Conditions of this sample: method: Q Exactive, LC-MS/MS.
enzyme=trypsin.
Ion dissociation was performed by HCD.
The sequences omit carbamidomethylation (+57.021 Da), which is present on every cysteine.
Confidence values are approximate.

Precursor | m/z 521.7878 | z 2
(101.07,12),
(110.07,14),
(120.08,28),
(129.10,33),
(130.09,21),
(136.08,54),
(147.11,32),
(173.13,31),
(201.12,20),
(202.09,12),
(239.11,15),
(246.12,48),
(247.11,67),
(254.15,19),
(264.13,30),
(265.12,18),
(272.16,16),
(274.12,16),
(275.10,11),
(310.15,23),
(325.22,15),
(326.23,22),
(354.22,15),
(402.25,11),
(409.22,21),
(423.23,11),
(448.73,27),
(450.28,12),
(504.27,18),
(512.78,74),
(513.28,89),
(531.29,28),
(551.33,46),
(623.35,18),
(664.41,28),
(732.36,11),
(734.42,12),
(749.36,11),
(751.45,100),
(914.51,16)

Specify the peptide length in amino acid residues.
The peptide is 8 residues long.

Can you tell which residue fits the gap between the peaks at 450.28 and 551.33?
A difference of 101.05 is observed; it matches threonine (T), residue mass 101.05.

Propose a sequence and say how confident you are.
QYSLTRFK
Posterior probability: 99%

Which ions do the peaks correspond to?
101.07 [a1]; 120.08 [immonium F]; 129.10 [y1-H2O]; 130.09 [y1-NH3]; 136.08 [immonium Y]; 147.11 [y1]; 173.13 [internal SL-CO]; 201.12 [internal SL]; 264.13 [a2]; 274.12 [b2-H2O]; 275.10 [b2-NH3]; 448.73 [b7^2+]; 450.28 [y3]; 512.78 [precursor-H2O^2+]; 513.28 [precursor-NH3^2+]; 551.33 [y4]; 664.41 [y5]; 734.42 [y6-NH3]; 751.45 [y6]; 914.51 [y7]

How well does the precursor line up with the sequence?
The calculated value is m/z 521.7876, and the resulting error is +0.3 ppm.

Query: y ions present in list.
y1, y3, y4, y5, y6 and y7.

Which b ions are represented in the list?
b7.

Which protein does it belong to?
Acyl-CoA synthetase short-chain family member 3, mitochondrial (ACSS3, Q9H6R3), residues 412 to 419.